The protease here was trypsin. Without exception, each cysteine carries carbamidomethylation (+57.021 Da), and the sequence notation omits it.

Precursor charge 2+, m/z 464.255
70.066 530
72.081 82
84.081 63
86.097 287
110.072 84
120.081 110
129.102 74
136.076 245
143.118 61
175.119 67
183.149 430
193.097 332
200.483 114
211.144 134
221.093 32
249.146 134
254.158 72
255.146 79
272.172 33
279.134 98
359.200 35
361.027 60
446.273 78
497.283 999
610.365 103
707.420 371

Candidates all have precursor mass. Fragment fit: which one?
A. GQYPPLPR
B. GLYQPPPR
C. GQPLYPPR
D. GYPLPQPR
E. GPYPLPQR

Candidate D: GYPLPQPR. Matched b and y fragment ions: 2 for A, 2 for B, 2 for C, 7 for D and 2 for E.

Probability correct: 0.98
What each peak is:
mz,ion
175.119,y1
272.172,y2
497.283,y4
249.146,y4²⁺
610.365,y5
707.420,y6
221.093,b2
255.146,y2-NH3
193.097,a2
183.149,internal-PL-CO
211.144,internal-PL
70.066,imm P
86.097,imm L/I
136.076,imm Y